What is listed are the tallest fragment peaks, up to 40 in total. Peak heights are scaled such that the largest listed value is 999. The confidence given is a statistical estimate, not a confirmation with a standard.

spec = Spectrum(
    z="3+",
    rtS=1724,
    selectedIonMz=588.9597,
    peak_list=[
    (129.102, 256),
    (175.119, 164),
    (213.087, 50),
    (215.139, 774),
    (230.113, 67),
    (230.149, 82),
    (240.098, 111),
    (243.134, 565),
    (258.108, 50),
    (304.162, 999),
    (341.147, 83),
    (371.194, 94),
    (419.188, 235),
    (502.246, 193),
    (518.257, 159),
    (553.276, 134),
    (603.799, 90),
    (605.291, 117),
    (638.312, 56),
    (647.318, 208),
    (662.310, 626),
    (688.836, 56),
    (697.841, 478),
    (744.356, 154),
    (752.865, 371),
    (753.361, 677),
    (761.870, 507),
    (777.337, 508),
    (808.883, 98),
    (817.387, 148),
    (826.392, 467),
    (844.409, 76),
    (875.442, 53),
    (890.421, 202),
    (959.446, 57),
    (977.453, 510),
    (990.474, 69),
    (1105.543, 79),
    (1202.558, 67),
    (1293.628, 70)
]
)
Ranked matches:
1. IEQTSTKSLDGSVDER: 0.99
Modified residues: none; Elemental formula: C71H121N21O31; Calculated monoisotopic mass: 1763.8537 Da; Matched intensity: 89%; Bonds covered: 15 of 15; Protein match: Speriolin-like protein (SPATC1L, Q9H0A9); Location: 230-245; Taxon: Homo sapiens; Neutral mass: 1763.857 Da; Order taken from the database: none
Fragment annotation:
y1 175.119
a2 215.139
QT internal 230.113
TK internal 230.149
EQ-H2O internal 240.098
b2 243.134
EQ internal 258.108
y2 304.162
b3 371.194
y3 419.188
y4 518.257
y10^2+ 553.276
y11^2+ 603.799
y5 605.291
y12-H2O^2+ 638.312
y12^2+ 647.318
y6 662.310
y13-H2O^2+ 688.836
y13^2+ 697.841
y14-H2O^2+ 752.865
y14-NH3^2+ 753.361
y14^2+ 761.870
y7 777.337
y15-H2O^2+ 817.387
y15^2+ 826.392
b8 875.442
y8 890.421
y9-H2O 959.446
y9 977.453
y10 1105.543
y12 1293.628

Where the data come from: The sample derives from Homo sapiens. Cleaved with trypsin. The fragments were produced by HCD.